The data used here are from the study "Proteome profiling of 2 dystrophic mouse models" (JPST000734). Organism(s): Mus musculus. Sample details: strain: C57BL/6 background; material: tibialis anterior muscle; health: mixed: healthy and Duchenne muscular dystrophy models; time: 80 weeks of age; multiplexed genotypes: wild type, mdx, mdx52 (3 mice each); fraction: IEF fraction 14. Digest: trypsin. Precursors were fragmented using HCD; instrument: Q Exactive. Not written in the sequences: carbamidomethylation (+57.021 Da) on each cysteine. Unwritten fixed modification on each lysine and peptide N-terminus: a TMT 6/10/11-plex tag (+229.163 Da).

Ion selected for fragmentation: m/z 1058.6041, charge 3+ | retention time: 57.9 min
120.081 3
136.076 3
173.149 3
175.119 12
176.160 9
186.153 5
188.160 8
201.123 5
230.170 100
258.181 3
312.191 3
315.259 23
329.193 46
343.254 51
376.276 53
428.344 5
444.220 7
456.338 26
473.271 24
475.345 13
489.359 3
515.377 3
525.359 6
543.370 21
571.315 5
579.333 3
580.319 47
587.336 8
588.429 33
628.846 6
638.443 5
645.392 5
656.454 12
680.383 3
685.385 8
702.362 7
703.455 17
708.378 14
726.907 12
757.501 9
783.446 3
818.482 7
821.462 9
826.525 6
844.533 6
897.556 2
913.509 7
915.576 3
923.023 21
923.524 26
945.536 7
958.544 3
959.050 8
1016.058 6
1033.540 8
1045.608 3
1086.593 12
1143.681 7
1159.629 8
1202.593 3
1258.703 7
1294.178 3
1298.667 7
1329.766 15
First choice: LISLTSALDDNKDGNINIDDLVK
How sure: 99%
Calculated monoisotopic mass: 3172.7800 Da | Precursor mass error: +3.3 ppm | Intensity explained: 62% | Bonds covered: 16 of 22 | Protein match: Mitochondrial proton/calcium exchanger protein (Letm1, Q9Z2I0) | Order taken from the database: L8-D9, N11-D13, G14-I16, N17-I18
Matched peaks:
201.123  int. IS
230.170  tag ion
315.259  a1
343.254  b1
376.276  y1
428.344  a2
456.338  b2
475.345  y2
515.377  a3
525.359  b3-18
543.370  b3
587.336  int. DNK
588.429  y3
638.443  b4-18
656.454  b4
702.362  int. DDNK
703.455  y4
757.501  b5
818.482  y5
826.525  b6-18
844.533  b6
897.556  b7-18
915.576  b7
923.023  b13^2
923.524  b13^2 13C
958.544  y13^2
1016.058  y14^2
1045.608  y7
1143.681  b9
1258.703  b10
1329.766  y10